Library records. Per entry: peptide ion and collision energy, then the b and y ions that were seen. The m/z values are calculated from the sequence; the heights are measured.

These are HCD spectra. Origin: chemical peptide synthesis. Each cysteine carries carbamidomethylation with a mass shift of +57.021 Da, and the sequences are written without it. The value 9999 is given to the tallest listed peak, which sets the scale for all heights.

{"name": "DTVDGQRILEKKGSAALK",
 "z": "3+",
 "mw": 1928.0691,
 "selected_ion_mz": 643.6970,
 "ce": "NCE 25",
 "Mz": [147.113, 217.082, 260.197, 337.713, 401.761, 402.271, 431.177, 466.282, 546.325, 628.336, 674.420, 692.383, 749.957, 772.358, 799.928, 802.515, 807.470, 835.447, 857.005, 891.989, 1127.569],
 "intensity": [6689, 4449, 2118, 1072, 4747, 1162, 1470, 1263, 4613, 1727, 3068, 5602, 7492, 1189, 1177, 1069, 8339, 4076, 7497, 9999, 2418],
 "label": ["y1", "b2", "y2", "y7(2+)", "y8(2+)", "y4", "b4", "y9(2+)", "y6", "b11(2+)", "y7", "b12(2+)", "y14(2+)", "b7", "b15(2+)", "y8", "y15(2+)", "b16(2+)", "y16(2+)", "b17(2+)", "b10"]}

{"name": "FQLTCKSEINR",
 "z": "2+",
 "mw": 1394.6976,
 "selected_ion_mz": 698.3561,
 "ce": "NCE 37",
 "Mz": [175.119, 276.134, 289.162, 373.711, 389.218, 402.246, 453.727, 490.266, 504.251, 531.289, 554.279, 560.793, 618.321, 624.822, 650.297, 746.416, 906.446, 1007.494, 1120.578, 1248.636],
 "intensity": [2193, 9999, 906, 301, 1006, 1808, 1005, 226, 1130, 1203, 98, 889, 6625, 355, 82, 3706, 4963, 7319, 6435, 194],
 "label": ["y1", "b2", "y2", "y6(2+)", "b3", "y3", "y7(2+)", "b4", "y8(2+)", "y4", "b9(2+)", "y9(2+)", "y5", "y10(2+)", "b5", "y6", "y7", "y8", "y9", "y10"]}

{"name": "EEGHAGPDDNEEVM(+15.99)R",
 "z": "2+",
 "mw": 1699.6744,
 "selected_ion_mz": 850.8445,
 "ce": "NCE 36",
 "Mz": [175.119, 421.223, 453.173, 524.210, 550.265, 581.231, 793.311, 908.378, 1022.381, 1120.458, 1177.479, 1248.516],
 "intensity": [3772, 1564, 9999, 3393, 1323, 2464, 1841, 1854, 1435, 1629, 4858, 3076],
 "label": ["y1", "y3", "b4", "b5", "y4", "b6", "b8", "y7", "b10", "y9", "y10", "y11"]}

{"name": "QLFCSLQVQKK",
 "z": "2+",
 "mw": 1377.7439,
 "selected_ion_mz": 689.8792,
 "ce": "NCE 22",
 "Mz": [147.113, 242.150, 275.208, 389.218, 403.266, 495.774, 502.335, 549.249, 569.308, 616.826, 625.850, 630.393, 743.477, 749.365, 830.509, 877.424, 976.492, 990.540, 1104.551, 1137.609, 1232.646, 1250.693],
 "intensity": [2176, 6088, 2428, 3413, 2612, 1111, 2164, 830, 8676, 764, 1736, 2062, 1752, 787, 3967, 1137, 707, 6606, 1422, 9999, 947, 668],
 "label": ["y1", "b2", "y2", "b3", "y3", "y8(2+)", "y4", "b4", "y9(2+)", "b10(2+)", "y10(2+)", "y5", "y6", "b6", "y7", "b7", "b8", "y8", "b9", "y9", "b10", "y10"]}

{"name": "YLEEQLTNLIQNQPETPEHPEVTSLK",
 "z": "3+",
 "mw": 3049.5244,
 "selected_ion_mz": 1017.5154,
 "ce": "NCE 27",
 "Mz": [147.113, 260.197, 277.155, 347.229, 406.197, 448.277, 455.753, 535.240, 547.345, 568.801, 619.325, 663.298, 683.846, 732.372, 773.440, 776.383, 796.402, 853.423, 877.430, 910.499, 917.453, 973.995, 991.473, 1030.537, 1039.542, 1087.558, 1104.557, 1136.595, 1138.082, 1139.553, 1194.624, 1217.641, 1237.642, 1258.653, 1323.174, 1345.700, 1366.685, 1387.696, 1444.238, 1459.743, 1463.738, 1587.801, 1591.796, 1705.839, 1833.898],
 "intensity": [446, 301, 5126, 531, 2712, 940, 644, 1949, 437, 3386, 1885, 2291, 234, 9999, 3635, 2489, 759, 2741, 839, 916, 3828, 5390, 935, 2284, 201, 4929, 2198, 3979, 7880, 755, 4450, 1080, 1163, 2035, 2265, 377, 376, 2878, 239, 224, 5751, 500, 151, 499, 295],
 "label": ["y1", "y2", "b2", "y3", "b3", "y4", "y8(2+)", "b4", "y5", "y10(2+)", "y11(2+)", "b5", "y12(2+)", "y13(2+)", "y7", "b6", "y14(2+)", "y15(2+)", "b7", "y8", "y16(2+)", "y17(2+)", "b8", "y18(2+)", "y9", "y19(2+)", "b9", "y10", "y20(2+)", "b19(2+)", "y21(2+)", "b10", "y11", "y22(2+)", "y23(2+)", "b11", "y12", "y24(2+)", "y25(2+)", "b12", "y13", "b13", "y14", "y15", "y16"]}

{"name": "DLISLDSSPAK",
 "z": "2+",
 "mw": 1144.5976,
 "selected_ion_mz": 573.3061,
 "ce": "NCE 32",
 "Mz": [147.113, 218.150, 229.118, 315.203, 342.202, 359.193, 402.235, 429.234, 489.267, 604.294, 717.378, 804.410, 917.494],
 "intensity": [746, 313, 5024, 2883, 800, 312, 239, 490, 1180, 2519, 2209, 9999, 3488],
 "label": ["y1", "y2", "b2", "y3", "b3", "y7(2+)", "y4", "b4", "y5", "y6", "y7", "y8", "y9"]}